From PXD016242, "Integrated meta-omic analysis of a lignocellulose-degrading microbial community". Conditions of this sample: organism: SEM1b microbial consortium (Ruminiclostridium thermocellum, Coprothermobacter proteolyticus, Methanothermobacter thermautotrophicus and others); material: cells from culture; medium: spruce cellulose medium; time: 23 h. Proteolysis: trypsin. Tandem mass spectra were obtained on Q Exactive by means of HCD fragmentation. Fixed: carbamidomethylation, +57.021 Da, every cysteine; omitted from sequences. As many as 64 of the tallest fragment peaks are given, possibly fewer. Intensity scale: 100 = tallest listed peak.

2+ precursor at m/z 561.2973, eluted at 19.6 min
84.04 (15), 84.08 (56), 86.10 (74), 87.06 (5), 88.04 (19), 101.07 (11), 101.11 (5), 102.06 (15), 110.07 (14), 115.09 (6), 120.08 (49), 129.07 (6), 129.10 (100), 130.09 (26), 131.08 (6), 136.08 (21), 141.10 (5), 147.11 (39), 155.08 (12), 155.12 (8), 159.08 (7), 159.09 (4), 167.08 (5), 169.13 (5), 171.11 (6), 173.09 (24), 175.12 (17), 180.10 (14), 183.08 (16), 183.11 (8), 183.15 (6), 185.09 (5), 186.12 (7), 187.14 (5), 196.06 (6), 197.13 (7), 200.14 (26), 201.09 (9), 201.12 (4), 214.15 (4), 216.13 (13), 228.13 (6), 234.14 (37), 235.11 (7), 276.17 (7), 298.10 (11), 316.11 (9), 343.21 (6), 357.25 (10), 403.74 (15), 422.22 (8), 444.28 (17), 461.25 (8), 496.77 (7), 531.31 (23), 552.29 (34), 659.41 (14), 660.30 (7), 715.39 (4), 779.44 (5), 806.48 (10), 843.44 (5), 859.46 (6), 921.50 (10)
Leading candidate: EADFKSPLSK (prob. 99%)
PTMs: none
Elemental formula: C50H80N12O17
Bonds covered: 8 of 9
Protein's organism: Acetivibrio thermocellus
Residues whose order the peaks leave open: P7-L8
Ions assigned: y_1-H2O = 129.10, Imm-L/I = 86.10, Imm-K-NH3 = 84.08, Imm-F = 120.08, y_1 = 147.11, y_2 = 234.14, parent-H2O^2 = 552.29, y_1-NH3 = 130.09, a_2 = 173.09, y_5 = 531.31, Imm-D = 88.04, y_4 = 444.28, b_2-H2O = 183.08, a_1 = 102.06, y_7^2 = 403.74, Imm-E-H2O = 84.04, y_6 = 659.41, y_2-H2O = 216.13, b_3-H2O = 298.10, y_7 = 806.48, y_8 = 921.50, b_3 = 316.11, b_2 = 201.09, y_8^2 = 461.25, int(LS-H2O) = 183.11, b_6-H2O = 660.30, y_9^2 = 496.77, int(FK) = 276.17, Imm-K = 101.11, int(SP-H2O) = 167.08, int(SP) = 185.09, int(LS) = 201.12